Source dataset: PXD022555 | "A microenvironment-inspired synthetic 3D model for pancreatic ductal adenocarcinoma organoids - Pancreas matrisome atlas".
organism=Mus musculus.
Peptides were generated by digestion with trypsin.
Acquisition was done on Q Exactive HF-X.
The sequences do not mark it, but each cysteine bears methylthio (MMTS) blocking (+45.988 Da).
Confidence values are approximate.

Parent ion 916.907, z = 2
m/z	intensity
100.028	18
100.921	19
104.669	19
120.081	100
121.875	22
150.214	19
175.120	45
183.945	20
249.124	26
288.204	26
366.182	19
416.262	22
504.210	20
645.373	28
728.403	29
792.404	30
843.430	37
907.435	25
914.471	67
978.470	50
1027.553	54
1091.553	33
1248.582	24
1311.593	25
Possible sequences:
1. GTFTDCALAN[Deamidated]M[Oxidation]TQQIR: 99%
Mods: deamidation on N10 and oxidation on M11 | Elemental formula: C74H121N21O27S3 | Calculated mass: 1831.7903 Da | Cleavages seen: 9 of 15 | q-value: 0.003 | Source protein: Collagen alpha-2(VI) chain (Col6a2, Q02788) | Stretches of unproven order: G1-D5, C6-A7, T12-Q13
Interpreted peaks:
120.081 → Imm-F
914.471 → y8-CH4SO
1027.553 → y9-CH4SO
978.470 → y8
175.120 → y1
843.430 → y7-CH4SO
1091.553 → y9
792.404 → y6
728.403 → y6-CH4SO
645.373 → y5
249.124 → int(TF)
288.204 → y2
1311.593 → y11
907.435 → y7
416.262 → y3
504.210 → b5-H2O